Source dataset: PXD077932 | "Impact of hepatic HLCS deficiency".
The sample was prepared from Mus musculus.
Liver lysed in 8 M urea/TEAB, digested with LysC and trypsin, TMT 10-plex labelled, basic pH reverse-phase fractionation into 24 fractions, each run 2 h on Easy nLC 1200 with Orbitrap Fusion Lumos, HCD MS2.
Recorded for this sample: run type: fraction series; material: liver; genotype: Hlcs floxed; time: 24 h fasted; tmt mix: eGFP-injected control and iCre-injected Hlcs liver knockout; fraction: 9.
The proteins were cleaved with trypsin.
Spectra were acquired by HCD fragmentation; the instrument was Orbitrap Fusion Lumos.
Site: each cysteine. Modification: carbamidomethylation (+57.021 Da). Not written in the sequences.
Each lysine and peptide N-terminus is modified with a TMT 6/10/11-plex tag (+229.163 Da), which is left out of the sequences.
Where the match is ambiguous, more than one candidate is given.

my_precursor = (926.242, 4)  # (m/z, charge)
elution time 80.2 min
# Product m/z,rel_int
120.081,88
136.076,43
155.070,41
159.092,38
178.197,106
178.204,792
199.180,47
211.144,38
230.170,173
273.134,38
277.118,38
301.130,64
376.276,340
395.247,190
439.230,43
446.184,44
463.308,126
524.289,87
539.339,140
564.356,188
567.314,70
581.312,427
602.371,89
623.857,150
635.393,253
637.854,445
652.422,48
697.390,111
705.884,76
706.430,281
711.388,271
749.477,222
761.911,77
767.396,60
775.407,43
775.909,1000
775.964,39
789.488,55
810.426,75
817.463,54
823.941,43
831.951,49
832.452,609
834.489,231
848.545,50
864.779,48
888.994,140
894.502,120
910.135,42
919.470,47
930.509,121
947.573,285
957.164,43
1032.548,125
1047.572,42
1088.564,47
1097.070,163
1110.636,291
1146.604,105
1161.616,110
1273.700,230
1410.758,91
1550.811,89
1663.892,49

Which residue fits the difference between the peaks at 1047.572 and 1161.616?
The gap equals 114.044 and corresponds to asparagine (N), which has a residue mass of 114.043.

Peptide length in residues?
The peptide is 26 residues long.

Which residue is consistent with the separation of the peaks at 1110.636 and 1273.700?
Gap 163.064: tyrosine (Y), residue mass 163.063.

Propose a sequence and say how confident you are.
{"KSDEENLFEIITADEVHYYLQAATSK": "99%"}

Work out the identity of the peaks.
120.081 F immonium; 136.076 Y immonium; 230.170 tag ion; 273.134 internal HY-28; 277.118 internal FE; 301.130 internal HY; 376.276 y1; 395.247 b3^2; 463.308 y2; 524.289 b5^2; 564.356 y3; 581.312 b6^2; 635.393 y4; 637.854 b7^2; 705.884 y10^2; 706.430 y5; 711.388 b8^2; 767.396 b9-17^2; 775.909 b9^2; 789.488 b3; 810.426 b17^3; 817.463 y6-17; 823.941 b10-17^2; 832.452 b10^2; 834.489 y6; 864.779 b18^3; 888.994 b11^2; 930.509 b12-18^2; 947.573 y7; 1032.548 b14^2; 1047.572 b5; 1088.564 b15-17^2; 1097.070 b15^2; 1110.636 y8; 1146.604 b16^2; 1161.616 b6; 1273.700 y9; 1410.758 y10; 1550.811 b9; 1663.892 b10

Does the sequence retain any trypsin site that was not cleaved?
1, C-terminal to K1.

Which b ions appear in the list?
b3, b5, b6, b7, b8, b9, b10, b11, b14, b15, b16, b17 and b18.

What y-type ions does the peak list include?
y1, y2, y3, y4, y5, y6, y7, y8, y9 and y10.

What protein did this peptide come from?
Pleckstrin (Plek, Q9JHK5), residues 308 to 333.